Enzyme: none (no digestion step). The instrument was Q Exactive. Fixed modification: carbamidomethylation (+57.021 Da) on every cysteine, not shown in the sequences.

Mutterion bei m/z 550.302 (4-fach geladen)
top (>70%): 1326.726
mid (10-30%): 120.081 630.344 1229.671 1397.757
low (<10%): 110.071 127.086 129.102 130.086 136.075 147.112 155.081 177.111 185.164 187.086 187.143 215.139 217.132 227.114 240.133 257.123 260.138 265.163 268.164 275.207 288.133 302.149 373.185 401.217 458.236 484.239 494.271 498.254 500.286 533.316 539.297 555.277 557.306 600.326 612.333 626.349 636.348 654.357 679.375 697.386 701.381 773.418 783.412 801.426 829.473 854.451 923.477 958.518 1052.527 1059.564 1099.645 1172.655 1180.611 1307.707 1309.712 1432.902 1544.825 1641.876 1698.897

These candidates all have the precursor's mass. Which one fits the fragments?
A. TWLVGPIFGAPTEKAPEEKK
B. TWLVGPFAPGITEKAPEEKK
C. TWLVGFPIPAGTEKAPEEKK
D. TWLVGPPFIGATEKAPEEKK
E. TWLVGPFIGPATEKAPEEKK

Option B: TWLVGPFAPGITEKAPEEKK. How many b and y ions match? 15 for A, 20 for B, 15 for C, 15 for D and 17 for E.

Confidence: 0.99
Peak identities:
y1 147.112
y2 275.207
y5 630.344
y6 701.381
y7 829.473
y8 958.518
y9 1059.564
y10 1172.655
y11 1229.671
y12 1326.726
y13 1397.757
y14 1544.825
y15 1641.876
y16 1698.897
b2 288.133
b3 401.217
b4 500.286
b5 557.306
b6 654.357
b7 801.426
y1-H2O 129.102
y1-NH3 130.086
y5-H2O 612.333
b5-H2O 539.297
b6-H2O 636.348
b7-H2O 783.412
b8-H2O 854.451
a2 260.138
internal GP-CO 127.086
internal GP 155.081
internal IT-CO 187.143
internal IT 215.139
internal PGI 268.164
internal GPF 302.149
internal GPFA 373.185
internal PEEK 484.239
internal PGITE 498.254
internal PGITEK 626.349
immonium F 120.081